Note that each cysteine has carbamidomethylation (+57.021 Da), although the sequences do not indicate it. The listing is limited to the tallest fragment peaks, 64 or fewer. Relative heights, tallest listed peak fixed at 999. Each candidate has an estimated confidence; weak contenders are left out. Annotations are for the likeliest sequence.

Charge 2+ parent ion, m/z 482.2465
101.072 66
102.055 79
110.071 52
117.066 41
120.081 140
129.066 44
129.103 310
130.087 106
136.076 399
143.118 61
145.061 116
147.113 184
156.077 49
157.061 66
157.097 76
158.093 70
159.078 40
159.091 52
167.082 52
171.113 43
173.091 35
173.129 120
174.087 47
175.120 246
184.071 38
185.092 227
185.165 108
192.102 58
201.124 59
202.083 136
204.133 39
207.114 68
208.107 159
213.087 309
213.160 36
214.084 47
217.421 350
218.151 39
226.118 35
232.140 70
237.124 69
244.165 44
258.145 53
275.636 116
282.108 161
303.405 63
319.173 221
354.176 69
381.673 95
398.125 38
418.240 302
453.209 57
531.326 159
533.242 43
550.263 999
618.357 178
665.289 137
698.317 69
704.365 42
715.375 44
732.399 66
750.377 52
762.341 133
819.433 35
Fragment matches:
175.120,y1
232.140,y2
319.173,y3
418.240,y4
531.326,y5
618.357,y6
732.399,y7
819.433,y8
145.061,b2
158.093,y1-NH3
715.375,y7-NH3
214.084,b3-H2O
117.066,a2
ID: GSSNSLVSGR (high)
Mods: none; Molecular formula: C37H66N14O16; Calculated monoisotopic mass: 962.4781 Da; Error: +0.3 ppm; Intensity explained: 21%; Taxon: Mus musculus

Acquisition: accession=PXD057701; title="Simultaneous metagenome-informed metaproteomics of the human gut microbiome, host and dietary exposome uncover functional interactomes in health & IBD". The study covers Homo sapiens and Mus musculus. Digestion: trypsin. Fragmentation: HCD.